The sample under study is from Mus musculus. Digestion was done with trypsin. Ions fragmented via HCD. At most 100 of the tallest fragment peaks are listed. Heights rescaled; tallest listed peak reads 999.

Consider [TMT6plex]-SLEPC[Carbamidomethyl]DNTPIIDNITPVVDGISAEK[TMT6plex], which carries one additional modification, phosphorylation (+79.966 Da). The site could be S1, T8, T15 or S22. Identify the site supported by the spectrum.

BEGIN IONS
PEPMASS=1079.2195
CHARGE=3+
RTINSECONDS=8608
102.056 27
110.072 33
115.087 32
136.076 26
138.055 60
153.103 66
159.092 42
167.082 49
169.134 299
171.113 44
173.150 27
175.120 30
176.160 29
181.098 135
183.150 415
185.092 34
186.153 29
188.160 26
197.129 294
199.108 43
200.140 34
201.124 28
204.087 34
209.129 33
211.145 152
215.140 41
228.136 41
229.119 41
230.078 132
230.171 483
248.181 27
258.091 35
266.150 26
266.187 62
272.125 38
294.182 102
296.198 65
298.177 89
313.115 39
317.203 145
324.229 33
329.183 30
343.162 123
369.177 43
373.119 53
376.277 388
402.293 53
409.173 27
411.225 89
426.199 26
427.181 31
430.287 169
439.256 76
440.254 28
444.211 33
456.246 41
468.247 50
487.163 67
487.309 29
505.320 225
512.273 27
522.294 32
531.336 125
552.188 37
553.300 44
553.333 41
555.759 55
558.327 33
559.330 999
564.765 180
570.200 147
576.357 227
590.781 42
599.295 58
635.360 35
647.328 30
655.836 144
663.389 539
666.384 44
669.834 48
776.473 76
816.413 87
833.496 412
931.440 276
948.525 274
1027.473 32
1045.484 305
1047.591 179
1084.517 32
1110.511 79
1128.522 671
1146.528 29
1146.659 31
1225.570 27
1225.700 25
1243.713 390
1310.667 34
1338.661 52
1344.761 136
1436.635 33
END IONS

The modified residue is T8: [TMT6plex]-SLEPC[Carbamidomethyl]DNT[Phospho]PIIDNITPVVDGISAEK[TMT6plex]. Placement on T8 fits b(2) at 430.287, b(6) at 931.440 and b(7) at 1045.484; placement on S1 does not. Supporting ion data: y(11) at 1344.761 and b(10) at 1436.635. Fit: T8, not T15. y(4) at 663.389, y(6) at 833.496 and y(10) at 1243.713: consistent with T8, not with S22.

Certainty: 99%
Fragment annotation: 559.330 -> b(3); 1128.522 -> b(8)-H3PO4; 663.389 -> y(4); 230.171 -> whole tag; 183.150 -> int(PI-CO); 833.496 -> y(6); 1243.713 -> y(10); 376.277 -> y(1); 1045.484 -> b(7); 169.134 -> int(PV-CO); 197.129 -> int(PV); 931.440 -> b(6); 948.525 -> y(7); 576.357 -> y(3); 505.320 -> y(2); 1047.591 -> y(8); 430.287 -> b(2); 211.145 -> int(PI); 317.203 -> b(1); 1344.761 -> y(11); 181.098 -> int(TP-H2O); 230.078 -> int(DN); 531.336 -> a(3); 343.162 -> int(IDN); 411.225 -> int(PVVD); 298.177 -> int(TPV); 816.413 -> b(5); 439.256 -> int(PIID); 776.473 -> y(5); 487.163 -> int(PC[Carbamidomethyl]DN); 296.198 -> int(PVV); 402.293 -> a(2); 373.119 -> int(PC[Carbamidomethyl]D); 1338.661 -> b(10)-H3PO4; 468.247 -> int(PVVDG); 666.384 -> int(PIIDNI); 171.113 -> int(GI); 553.300 -> int(PIIDN); 199.108 -> int(TP); 228.136 -> int(NI); 456.246 -> int(IIDN); 229.119 -> int(ID); 215.140 -> int(IT); 272.125 -> int(VDG); 258.091 -> int(PC[Carbamidomethyl]); 200.140 -> int(NI-CO); 1436.635 -> b(10); 444.211 -> int(DNIT); 324.229 -> int(PII); 1027.473 -> b(7)-H2O; 1146.659 -> y(9); 329.183 -> int(NIT); 487.309 -> y(2)-H2O; 201.124 -> int(IS); 102.056 -> immonium E; 1225.570 -> b(9)-H3PO4; 1225.700 -> y(10)-H2O